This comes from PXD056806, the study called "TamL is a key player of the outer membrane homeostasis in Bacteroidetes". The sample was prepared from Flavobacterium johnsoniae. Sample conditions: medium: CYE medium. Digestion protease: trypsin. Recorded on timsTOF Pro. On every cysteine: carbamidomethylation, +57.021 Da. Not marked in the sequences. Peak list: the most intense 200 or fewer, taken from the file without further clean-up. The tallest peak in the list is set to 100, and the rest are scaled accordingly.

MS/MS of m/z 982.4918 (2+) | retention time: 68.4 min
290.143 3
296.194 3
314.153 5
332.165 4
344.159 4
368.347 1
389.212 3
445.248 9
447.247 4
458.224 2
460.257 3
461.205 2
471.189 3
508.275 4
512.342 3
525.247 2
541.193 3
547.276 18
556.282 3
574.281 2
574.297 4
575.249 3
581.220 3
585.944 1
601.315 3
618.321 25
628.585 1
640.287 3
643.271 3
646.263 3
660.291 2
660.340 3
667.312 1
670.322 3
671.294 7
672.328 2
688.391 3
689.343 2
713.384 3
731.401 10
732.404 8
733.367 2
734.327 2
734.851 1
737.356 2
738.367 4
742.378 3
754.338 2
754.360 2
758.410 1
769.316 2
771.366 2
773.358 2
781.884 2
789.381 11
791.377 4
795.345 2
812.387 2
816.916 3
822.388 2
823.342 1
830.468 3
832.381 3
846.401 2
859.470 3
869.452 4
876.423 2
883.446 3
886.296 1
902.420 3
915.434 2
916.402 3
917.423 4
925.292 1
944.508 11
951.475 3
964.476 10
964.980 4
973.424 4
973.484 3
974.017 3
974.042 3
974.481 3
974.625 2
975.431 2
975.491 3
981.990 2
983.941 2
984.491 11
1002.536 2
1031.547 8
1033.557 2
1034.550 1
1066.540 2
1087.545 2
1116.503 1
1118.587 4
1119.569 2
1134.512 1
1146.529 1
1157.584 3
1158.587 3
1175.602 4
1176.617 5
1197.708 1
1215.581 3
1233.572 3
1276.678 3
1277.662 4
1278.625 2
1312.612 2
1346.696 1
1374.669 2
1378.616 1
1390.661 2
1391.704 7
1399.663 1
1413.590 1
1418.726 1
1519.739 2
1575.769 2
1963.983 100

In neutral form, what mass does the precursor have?
With 1.00728 as the proton mass, (m/z − 1.00728) × 2 = 1962.969 Da.

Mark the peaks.
290.143 [y2] | 389.212 [y3] | 460.257 [y4] | 547.276 [y5] | 618.321 [y6] | 731.401 [y7] | 830.468 [y8] | 944.508 [y9] | 1031.547 [y10] | 1118.587 [y11] | 1175.602 [y12] | 1519.739 [y15] | 816.916 [y16^2] | 332.165 [b3] | 445.248 [b4] | 574.297 [b5] | 789.381 [b7] | 846.401 [b8] | 1134.512 [b11] | 1233.572 [b12] | 1575.769 [b16] | 713.384 [y7-18] | 1157.584 [y12-18] | 917.423 [y18-17^2] | 314.153 [b3-18] | 556.282 [b5-18] | 670.322 [b6-18] | 671.294 [b6-17] | 771.366 [b7-18] | 915.434 [b9-18] | 916.402 [b9-17] | 1116.503 [b11-18] | 1215.581 [b12-18] | 1399.663 [b14-18] | 973.484 [p-18^2] | 1963.983 [p] | 458.224 [internal LENT] | 461.205 [internal SMLE] | 732.404 [y7 isotope] | 1158.587 [y12-18 isotope]

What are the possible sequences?
LSMLENTGSSNVLASAVDR (99%)

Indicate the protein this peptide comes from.
Iron complex outermembrane recepter protein (SAMN05444388_101738, A0A1M5H7Y5), residues 976 to 994.